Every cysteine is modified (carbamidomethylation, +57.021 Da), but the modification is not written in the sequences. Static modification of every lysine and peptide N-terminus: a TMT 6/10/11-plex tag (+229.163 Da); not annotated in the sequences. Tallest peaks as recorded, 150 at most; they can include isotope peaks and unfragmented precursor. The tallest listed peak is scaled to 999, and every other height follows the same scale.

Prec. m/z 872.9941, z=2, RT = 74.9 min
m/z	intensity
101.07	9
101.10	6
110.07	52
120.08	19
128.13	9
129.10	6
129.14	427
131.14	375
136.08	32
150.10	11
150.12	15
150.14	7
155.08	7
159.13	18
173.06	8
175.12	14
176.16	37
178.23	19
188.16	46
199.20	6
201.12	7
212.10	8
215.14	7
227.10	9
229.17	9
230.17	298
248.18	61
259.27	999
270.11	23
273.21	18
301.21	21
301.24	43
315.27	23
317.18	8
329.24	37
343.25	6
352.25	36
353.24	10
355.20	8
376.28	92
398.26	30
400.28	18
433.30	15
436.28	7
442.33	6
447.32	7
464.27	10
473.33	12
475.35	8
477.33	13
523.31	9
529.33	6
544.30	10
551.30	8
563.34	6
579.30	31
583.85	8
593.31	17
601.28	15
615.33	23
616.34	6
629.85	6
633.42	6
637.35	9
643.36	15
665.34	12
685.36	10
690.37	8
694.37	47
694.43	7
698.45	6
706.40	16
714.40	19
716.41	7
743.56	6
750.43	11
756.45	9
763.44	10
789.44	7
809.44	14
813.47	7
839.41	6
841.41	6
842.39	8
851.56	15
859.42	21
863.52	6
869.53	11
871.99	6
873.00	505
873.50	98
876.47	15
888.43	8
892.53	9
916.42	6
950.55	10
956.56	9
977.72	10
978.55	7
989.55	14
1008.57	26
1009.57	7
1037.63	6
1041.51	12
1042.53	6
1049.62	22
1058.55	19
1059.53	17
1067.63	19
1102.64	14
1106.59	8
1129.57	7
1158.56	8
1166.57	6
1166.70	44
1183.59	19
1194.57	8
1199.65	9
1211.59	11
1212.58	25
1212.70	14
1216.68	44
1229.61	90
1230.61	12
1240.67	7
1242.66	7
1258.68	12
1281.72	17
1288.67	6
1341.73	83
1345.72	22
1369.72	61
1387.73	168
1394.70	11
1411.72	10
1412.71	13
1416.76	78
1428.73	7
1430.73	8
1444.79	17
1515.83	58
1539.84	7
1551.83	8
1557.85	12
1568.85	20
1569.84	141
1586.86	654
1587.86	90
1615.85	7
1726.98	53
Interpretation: VAENLLSVYEK and a sodium ion in place of a proton (+21.982 Da), position not fixed by the fragments (about even, 40%)
Precursor neutral mass: 1743.974 Da
Ions assigned: reporter 128.13, reporter 129.14, reporter 131.14, Imm-Y 136.08, cleaved tag 230.17, a(1) 301.24, b(1) 329.24, y(1) 376.28, b(2) 400.28, b(4) 643.36, y(3) 690.37, b(5) 756.45, y(4) 789.44, b(6) 869.53, parent 2+ 873.00, parent 2+ isotope 873.50, y(5) 876.47, b(7) 956.56, y(6) 989.55, b(8)-H2O 1037.63, y(7) 1102.64, y(8)-NH3 1199.65, y(8) 1216.68, a(10) 1341.73, y(9) 1345.72, b(10) 1369.72, y(10) 1416.76

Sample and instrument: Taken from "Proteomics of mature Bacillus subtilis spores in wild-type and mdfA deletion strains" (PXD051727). The sample was taken from Bacillus subtilis PY79. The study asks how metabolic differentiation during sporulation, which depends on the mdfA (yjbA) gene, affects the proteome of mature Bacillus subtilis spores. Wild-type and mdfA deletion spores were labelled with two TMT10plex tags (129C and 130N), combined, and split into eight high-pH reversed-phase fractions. Proteolytic enzyme: trypsin. Measurements were performed with Orbitrap Fusion as the instrument.